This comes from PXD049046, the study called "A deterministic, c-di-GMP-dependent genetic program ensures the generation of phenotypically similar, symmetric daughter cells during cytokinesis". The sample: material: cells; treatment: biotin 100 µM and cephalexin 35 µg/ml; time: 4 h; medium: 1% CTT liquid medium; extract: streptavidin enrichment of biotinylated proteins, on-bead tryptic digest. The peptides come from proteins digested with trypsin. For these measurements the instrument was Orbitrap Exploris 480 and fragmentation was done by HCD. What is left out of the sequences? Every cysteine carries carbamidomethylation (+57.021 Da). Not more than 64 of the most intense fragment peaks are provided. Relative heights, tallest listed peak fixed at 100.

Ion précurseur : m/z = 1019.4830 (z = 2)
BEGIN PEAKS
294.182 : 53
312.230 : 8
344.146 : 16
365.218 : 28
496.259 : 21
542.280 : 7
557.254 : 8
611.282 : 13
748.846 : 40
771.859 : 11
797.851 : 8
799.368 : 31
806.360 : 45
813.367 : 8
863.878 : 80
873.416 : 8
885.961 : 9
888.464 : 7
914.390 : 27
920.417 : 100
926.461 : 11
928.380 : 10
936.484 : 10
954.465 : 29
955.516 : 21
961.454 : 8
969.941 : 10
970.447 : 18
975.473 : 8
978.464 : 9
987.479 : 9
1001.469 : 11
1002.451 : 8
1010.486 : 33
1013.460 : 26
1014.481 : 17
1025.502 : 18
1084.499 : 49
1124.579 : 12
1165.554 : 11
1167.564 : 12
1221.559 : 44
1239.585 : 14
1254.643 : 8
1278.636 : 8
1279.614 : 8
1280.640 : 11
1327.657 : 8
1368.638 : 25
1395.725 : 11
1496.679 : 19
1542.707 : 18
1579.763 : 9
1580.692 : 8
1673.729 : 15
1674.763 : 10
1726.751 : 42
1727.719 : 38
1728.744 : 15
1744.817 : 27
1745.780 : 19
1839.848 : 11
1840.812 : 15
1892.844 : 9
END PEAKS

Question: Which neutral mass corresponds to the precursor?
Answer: It comes to 2036.951 Da, via (m/z − 1.00728) × 2.

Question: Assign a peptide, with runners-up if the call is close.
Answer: VVIN[+0.9840]DGAFHAVDSSEMAFK
Chance of being right: 0.99

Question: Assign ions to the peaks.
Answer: 920.417 y17^2; 863.878 y16^2; 294.182 y2; 1084.499 y10; 806.360 y15^2; 1221.559 y11; 1726.751 y16; 748.846 y14^2; 1010.486 precursor-H2O^2; 799.368 y7; 954.465 b9; 365.218 y3; 1744.817 b17; 914.390 y8; 1013.460 y9; 1368.638 y12; 496.259 y4; 1496.679 y14; 1542.707 b15; 970.447 y18^2 M+1; 1025.502 b10; 344.146 internal-IN[+0.9840]D; 1673.729 b16; 1239.585 b12; 611.282 y11^2; 1124.579 b11; 771.859 b15^2; 1839.848 y17; 969.941 y18^2; 312.230 b3; 797.851 y15-NH3^2; 961.454 y18-NH3^2; 542.280 b5